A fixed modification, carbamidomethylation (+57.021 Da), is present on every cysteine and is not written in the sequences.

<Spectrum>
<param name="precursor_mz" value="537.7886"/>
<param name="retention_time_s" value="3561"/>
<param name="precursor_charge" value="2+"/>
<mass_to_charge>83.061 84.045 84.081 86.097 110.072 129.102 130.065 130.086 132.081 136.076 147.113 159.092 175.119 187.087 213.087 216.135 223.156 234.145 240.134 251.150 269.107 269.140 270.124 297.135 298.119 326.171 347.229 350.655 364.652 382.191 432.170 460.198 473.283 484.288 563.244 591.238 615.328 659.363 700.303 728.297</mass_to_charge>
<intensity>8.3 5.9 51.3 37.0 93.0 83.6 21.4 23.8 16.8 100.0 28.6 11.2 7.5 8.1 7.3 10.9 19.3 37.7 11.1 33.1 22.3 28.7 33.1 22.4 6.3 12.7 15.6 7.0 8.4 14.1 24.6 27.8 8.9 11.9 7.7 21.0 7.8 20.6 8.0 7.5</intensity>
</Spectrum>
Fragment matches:
| m/z | ion |
|---|---|
| 175.119 | y1 +R |
| 473.283 | y5 |
| 659.363 | y6 +W |
| 159.092 | imm. W |
Potential peptides:
1. AGTSVWAAGVR (prob. 0.70)
Measured neutral mass: 1073.563 Da

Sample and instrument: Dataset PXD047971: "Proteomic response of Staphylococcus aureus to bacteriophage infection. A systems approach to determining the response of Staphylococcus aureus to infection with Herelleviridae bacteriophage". The origin of the sample is Staphylococcus aureus. Sample conditions: strain: SA191REV (sequence type 239); material: cells; medium: LB. The sample was digested using trypsin. The instrument used was Q Exactive HF.